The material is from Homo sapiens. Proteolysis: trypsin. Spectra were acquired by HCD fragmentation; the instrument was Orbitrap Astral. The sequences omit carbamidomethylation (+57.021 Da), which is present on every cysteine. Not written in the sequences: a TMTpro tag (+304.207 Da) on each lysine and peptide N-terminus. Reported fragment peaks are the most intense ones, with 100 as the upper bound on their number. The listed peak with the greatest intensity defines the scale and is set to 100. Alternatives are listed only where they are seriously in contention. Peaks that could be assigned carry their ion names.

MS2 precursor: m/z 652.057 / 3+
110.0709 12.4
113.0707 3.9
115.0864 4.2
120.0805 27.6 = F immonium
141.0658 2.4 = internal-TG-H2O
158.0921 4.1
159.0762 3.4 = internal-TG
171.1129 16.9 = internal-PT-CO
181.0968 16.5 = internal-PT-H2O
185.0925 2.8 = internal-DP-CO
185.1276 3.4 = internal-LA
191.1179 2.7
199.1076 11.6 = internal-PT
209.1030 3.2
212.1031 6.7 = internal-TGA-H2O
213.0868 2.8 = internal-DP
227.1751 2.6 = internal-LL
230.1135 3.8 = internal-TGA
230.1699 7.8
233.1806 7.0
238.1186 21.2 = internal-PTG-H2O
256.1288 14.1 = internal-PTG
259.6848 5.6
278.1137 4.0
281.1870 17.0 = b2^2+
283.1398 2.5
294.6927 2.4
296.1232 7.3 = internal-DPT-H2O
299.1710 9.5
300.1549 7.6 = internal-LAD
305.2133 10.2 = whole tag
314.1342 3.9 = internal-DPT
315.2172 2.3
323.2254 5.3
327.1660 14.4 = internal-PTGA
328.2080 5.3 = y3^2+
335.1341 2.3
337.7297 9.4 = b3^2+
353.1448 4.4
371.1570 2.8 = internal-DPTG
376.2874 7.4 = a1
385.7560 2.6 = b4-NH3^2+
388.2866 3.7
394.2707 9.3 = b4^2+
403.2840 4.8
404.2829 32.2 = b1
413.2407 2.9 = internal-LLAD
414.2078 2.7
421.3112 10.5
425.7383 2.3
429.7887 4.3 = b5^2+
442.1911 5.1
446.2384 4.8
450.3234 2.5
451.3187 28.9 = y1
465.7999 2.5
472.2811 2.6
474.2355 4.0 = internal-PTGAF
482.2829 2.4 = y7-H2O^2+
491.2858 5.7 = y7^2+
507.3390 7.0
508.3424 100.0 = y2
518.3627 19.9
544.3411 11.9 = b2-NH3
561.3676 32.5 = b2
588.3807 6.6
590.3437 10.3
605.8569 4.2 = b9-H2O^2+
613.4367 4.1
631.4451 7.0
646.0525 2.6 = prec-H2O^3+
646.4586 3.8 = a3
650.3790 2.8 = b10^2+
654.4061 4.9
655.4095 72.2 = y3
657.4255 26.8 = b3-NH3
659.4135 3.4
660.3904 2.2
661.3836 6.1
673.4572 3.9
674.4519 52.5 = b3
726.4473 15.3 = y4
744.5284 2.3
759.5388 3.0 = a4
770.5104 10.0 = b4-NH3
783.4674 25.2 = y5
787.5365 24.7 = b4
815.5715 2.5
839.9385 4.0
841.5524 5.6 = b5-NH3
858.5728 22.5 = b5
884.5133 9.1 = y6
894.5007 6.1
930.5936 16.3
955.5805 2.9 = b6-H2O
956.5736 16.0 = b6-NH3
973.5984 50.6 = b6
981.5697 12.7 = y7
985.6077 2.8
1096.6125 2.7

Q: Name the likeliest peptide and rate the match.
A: VR[Deamidated]LLADPTGAFGK, 0.90

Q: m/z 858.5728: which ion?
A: Ion: b5. m/z: 858.5728. Corresponds to the first 5 residues (VRLLA), charge 1+.

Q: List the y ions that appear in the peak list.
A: y1, y2, y3, y4, y5, y6 and y7.

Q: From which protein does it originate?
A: Peroxiredoxin-5, mitochondrial (PRDX5, P30044), residues 147 to 159.